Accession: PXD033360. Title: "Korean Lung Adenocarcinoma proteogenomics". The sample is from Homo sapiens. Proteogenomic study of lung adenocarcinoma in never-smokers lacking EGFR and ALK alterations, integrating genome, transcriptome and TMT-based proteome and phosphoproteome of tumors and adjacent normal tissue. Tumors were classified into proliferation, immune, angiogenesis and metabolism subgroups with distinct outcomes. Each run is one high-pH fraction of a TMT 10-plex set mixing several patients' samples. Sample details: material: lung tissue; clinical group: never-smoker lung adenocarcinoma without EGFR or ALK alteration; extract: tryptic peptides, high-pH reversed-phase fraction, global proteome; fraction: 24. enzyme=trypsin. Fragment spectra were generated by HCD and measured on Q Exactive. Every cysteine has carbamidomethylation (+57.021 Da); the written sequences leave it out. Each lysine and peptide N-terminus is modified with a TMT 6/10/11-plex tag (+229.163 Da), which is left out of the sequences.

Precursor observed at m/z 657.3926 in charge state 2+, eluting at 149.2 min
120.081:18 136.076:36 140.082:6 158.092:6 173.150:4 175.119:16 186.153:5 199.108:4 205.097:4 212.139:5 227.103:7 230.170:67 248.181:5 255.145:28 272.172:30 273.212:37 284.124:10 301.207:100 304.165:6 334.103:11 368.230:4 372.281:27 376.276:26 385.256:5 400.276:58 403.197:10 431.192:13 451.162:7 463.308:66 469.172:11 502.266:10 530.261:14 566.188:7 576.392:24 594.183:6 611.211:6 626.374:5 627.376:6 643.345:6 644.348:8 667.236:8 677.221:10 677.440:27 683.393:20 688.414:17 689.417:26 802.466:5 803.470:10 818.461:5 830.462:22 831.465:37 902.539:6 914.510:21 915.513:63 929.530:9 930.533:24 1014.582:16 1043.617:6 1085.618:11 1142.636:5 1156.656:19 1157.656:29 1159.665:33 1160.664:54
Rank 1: AVPEGFVIPR
Confidence: almost certain
Other contenders: none close
PTMs: only the fixed ones; Chemical formula: C59[13C]4H101N14[15N]O15; Error: +0.0 ppm; Matched intensity: 45%; Cleavages seen: 8 of 9; Neutral mass: 1312.771 Da; Stretches of unproven order: P3-E4
Marked peaks:
120.081 18 F immonium
136.076 36 ?
140.082 6 ?
158.092 6 y1-NH3
173.150 4 ?
175.119 16 y1
186.153 5 ?
199.108 4 ?
205.097 4 ?
212.139 5 ?
227.103 7 ?
230.170 67 intact tag
248.181 5 ?
255.145 28 y2-NH3
272.172 30 y2
273.212 37 a1
284.124 10 int PEG
301.207 100 b1
304.165 6 int GFV
334.103 11 ?
368.230 4 y3-NH3
372.281 27 a2
376.276 26 ?
385.256 5 y3
400.276 58 b2
403.197 10 ?
431.192 13 int PEGF
451.162 7 ?
463.308 66 ?
469.172 11 ?
502.266 10 ?
530.261 14 int PEGFV
566.188 7 ?
576.392 24 ?
594.183 6 ?
611.211 6 ?
626.374 5 b4
627.376 6 ?
643.345 6 int PEGFVI
644.348 8 ?
667.236 8 ?
677.221 10 ?
677.440 27 ?
683.393 20 b5
688.414 17 y6
689.417 26 ?
802.466 5 a6
803.470 10 ?
818.461 5 ?
830.462 22 b6
831.465 37 ?
902.539 6 ?
914.510 21 y8
915.513 63 ?
929.530 9 b7
930.533 24 ?
1014.582 16 ?
1043.617 6 ?
1085.618 11 ?
1142.636 5 ?
1156.656 19 ?
1157.656 29 ?
1159.665 33 ?
1160.664 54 ?